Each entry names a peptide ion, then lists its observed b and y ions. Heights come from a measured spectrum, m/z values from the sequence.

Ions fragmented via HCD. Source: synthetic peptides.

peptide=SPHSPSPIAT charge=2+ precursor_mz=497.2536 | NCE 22
120.066 <24> (y1)
185.092 <1> (b2)
191.103 <51> (y2)
322.151 <2> (b3)
345.664 <38> (b7^2+)
401.239 <7> (y4)
402.206 <38> (b8^2+)
409.183 <7> (b4)
437.725 <100> (b9^2+)
593.268 <8> (b6)
803.405 <43> (b8)
874.442 <16> (b9)

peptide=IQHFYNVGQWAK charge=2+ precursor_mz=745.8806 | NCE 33
147.113 <56> (y1)
218.150 <58> (y2)
242.150 <30> (b2)
379.209 <100> (b3)
404.229 <52> (y3)
526.277 <15> (b4)
589.309 <54> (y5)
625.309 <91> (y10^2+)
688.378 <21> (y6)
689.341 <18> (b5)
802.421 <33> (y7)
902.452 <26> (b7)
965.484 <91> (y8)
1087.532 <16> (b9)
1112.552 <77> (y9)
1249.611 <46> (y10)

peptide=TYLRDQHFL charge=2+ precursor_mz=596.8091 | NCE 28
132.102 <1> (y1)
265.118 <6> (b2)
279.170 <28> (y2)
416.229 <8> (y3)
457.728 <100> (b7^2+)
464.754 <3> (y7^2+)
531.262 <56> (b8^2+)
534.303 <2> (b4)
544.288 <6> (y4)
546.285 <4> (y8^2+)
649.330 <30> (b5)
659.315 <2> (y5)
777.389 <36> (b6)
815.416 <6> (y6)
914.448 <66> (b7)
928.500 <12> (y7)
1091.563 <1> (y8)

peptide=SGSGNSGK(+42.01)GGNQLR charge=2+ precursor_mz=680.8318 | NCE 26
145.061 <3> (b2)
175.119 <19> (y1)
232.093 <4> (b3)
288.203 <12> (y2)
289.114 <3> (b4)
403.157 <12> (b5)
407.730 <2> (y7^2+)
416.262 <8> (y3)
479.757 <5> (y9^2+)
490.189 <9> (b6)
530.305 <8> (y4)
536.778 <6> (y10^2+)
547.211 <4> (b7)
565.289 <17> (y11^2+)
587.326 <18> (y5)
608.805 <20> (y12^2+)
637.316 <6> (y13^2+)
644.347 <100> (y6)
717.316 <11> (b8)
774.338 <2> (b9)
814.453 <21> (y7)
831.359 <1> (b10)
871.474 <57> (y8)
945.402 <2> (b11)
958.506 <45> (y9)
1072.549 <10> (y10)
1129.571 <5> (y11)
1186.545 <4> (b13)

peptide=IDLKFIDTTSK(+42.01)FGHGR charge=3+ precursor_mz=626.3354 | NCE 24
175.119 <4> (y1)
213.614 <4> (y4^2+)
229.118 <16> (b2)
232.140 <10> (y2)
287.148 <8> (y5^2+)
342.202 <4> (b3)
369.199 <4> (y3)
415.717 <19> (y7^2+)
426.221 <36> (y4)
466.241 <10> (y8^2+)
516.765 <33> (y9^2+)
524.290 <3> (b9^2+)
573.289 <48> (y5)
574.278 <21> (y10^2+)
617.366 <11> (b5)
630.820 <30> (y11^2+)
704.354 <100> (y12^2+)
730.450 <4> (b6)
743.395 <11> (y6)
768.402 <33> (y13^2+)
823.433 <15> (b14^2+)
824.944 <25> (y14^2+)
830.427 <18> (y7)
845.477 <11> (b7)
882.457 <27> (y15^2+)
946.524 <4> (b8)
1047.572 <8> (b9)
1304.710 <3> (b11)

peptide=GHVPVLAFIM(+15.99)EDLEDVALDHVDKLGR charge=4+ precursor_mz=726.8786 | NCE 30
175.119 <6> (y1)
195.088 <37> (b2)
232.140 <7> (y2)
294.156 <48> (b3)
337.703 <14> (b7^2+)
345.224 <6> (y3)
411.237 <24> (b8^2+)
412.741 <11> (y7^2+)
467.779 <13> (b9^2+)
473.319 <17> (y4)
490.277 <13> (b5)
526.796 <7> (y9^2+)
541.297 <6> (b10^2+)
562.315 <16> (y10^2+)
588.346 <13> (y5)
603.361 <21> (b6)
611.849 <23> (y11^2+)
657.654 <17> (y17^3+)
663.332 <4> (b12^2+)
669.362 <31> (y12^2+)
674.398 <85> (b7)
687.415 <9> (y6)
695.349 <14> (y18^3+)
733.884 <42> (y13^2+)
744.372 <6> (y19^3+)
790.426 <39> (y14^2+)
821.467 <100> (b8)
824.474 <27> (y7)
847.939 <56> (y15^2+)
871.119 <3> (y23^3+)
912.460 <85> (y16^2+)
934.551 <23> (b9)
939.501 <16> (y8)
985.978 <83> (y17^2+)
1042.520 <16> (y18^2+)
1052.585 <10> (y9)
1081.586 <4> (b10)
1116.054 <8> (y19^2+)
1123.622 <15> (y10)
1151.573 <4> (y20^2+)
1208.115 <2> (y21^2+)
1222.690 <5> (y11)
1325.656 <2> (b12)
1337.717 <6> (y12)

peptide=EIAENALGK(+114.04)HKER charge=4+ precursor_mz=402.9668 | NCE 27
175.119 <8> (y1)
243.134 <3> (b2)
285.161 <4> (y4^2+)
304.162 <5> (y2)
314.171 <4> (b3)
327.858 <3> (y7^3+)
351.537 <4> (y8^3+)
389.551 <6> (y9^3+)
406.230 <14> (y5^2+)
432.257 <8> (y3)
432.565 <5> (y10^3+)
434.741 <100> (y6^2+)
443.214 <3> (b4)
456.244 <15> (y11^3+)
491.283 <74> (y7^2+)
526.802 <39> (y8^2+)
557.257 <3> (b5)
569.315 <17> (y4)
583.823 <78> (y9^2+)
589.302 <4> (b10^2+)
628.294 <4> (b6)
648.344 <12> (y10^2+)
683.863 <4> (y11^2+)
811.453 <2> (y5)
868.475 <10> (y6)
981.559 <1> (y7)

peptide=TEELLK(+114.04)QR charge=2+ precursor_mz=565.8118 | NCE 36
175.119 <22> (y1)
231.098 <88> (b2)
303.178 <30> (y2)
329.703 <3> (y4^2+)
360.140 <47> (b3)
386.245 <1> (y5^2+)
473.224 <8> (b4)
545.315 <76> (y3)
586.308 <1> (b5)
658.399 <94> (y4)
771.484 <66> (y5)
900.526 <100> (y6)
1029.569 <6> (y7)

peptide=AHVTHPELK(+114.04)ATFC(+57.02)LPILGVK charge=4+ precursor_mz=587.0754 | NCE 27
147.113 <7> (y1)
209.103 <12> (b2)
273.643 <2> (b5^2+)
303.203 <5> (y3)
308.172 <5> (b3)
313.715 <23> (y6^2+)
370.257 <2> (y7^2+)
386.690 <5> (b7^2+)
400.216 <2> (b10^3+)
409.219 <3> (b4)
416.287 <5> (y4)
433.898 <2> (b11^3+)
450.273 <2> (y8^2+)
482.921 <7> (b12^3+)
529.371 <5> (y5)
536.265 <17> (b13^3+)
546.278 <10> (b5)
564.301 <2> (b9^2+)
573.959 <6> (b14^3+)
599.820 <5> (b10^2+)
600.674 <5> (y15^3+)
606.310 <2> (b15^3+)
626.424 <100> (y6)
646.361 <2> (y16^3+)
650.344 <4> (b11^2+)
713.066 <6> (y18^3+)
723.878 <7> (b12^2+)
739.508 <19> (y7)
803.893 <14> (b13^2+)
860.435 <8> (b14^2+)
885.458 <4> (b8)
899.538 <16> (y8)
1046.607 <5> (y9)